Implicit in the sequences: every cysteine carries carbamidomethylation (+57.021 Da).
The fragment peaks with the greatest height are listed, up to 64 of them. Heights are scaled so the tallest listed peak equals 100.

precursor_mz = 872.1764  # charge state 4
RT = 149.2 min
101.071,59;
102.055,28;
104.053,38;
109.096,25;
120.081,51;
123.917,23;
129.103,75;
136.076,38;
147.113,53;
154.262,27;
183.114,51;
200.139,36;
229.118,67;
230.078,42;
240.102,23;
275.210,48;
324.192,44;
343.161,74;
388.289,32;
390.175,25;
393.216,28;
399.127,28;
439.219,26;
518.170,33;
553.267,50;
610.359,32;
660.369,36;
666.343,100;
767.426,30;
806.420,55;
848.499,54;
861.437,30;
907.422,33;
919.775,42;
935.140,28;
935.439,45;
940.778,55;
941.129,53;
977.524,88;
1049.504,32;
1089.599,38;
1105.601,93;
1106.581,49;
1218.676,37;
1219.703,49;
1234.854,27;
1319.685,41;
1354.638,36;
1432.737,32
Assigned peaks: 147.113 y1; 275.210 y2; 388.289 y3; 848.499 y7; 977.524 y8; 1105.601 y9; 1218.676 y10; 660.369 y11^2+; 806.420 y13^2+; 940.778 y23^3+; 324.192 b3; 439.219 b4; 553.267 b5; 666.343 b6; 129.103 y1-H2O; 861.437 y14-H2O^2+; 183.114 a2; 229.118 LD internal; 230.078 DN internal; 343.161 LDN internal; 101.071 immonium Q; 102.055 immonium E; 104.053 immonium M; 136.076 immonium Y
First choice: [Gln->pyro-Glu]-QVLDNLTM[Oxidation]EKSDLEMQYETLQEELM[Oxidation]ALKK - 45% or [Gln->pyro-Glu]-QVLDNLTMEKSDLEM[Oxidation]QYETLQEELM[Oxidation]ALKK - 45%
Too few site-determining ions to place the modification firmly.
Source protein: Keratin, type I cytoskeletal 9 (KRT9, P35527)
Position in protein: 262-290
Neutral mass: 3484.676 Da

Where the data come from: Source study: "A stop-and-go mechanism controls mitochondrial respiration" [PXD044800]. Material from Saccharomyces cerevisiae was analysed. The sample: material: mitochondria. The digesting enzyme was trypsin. The instrument was Orbitrap Exploris 480.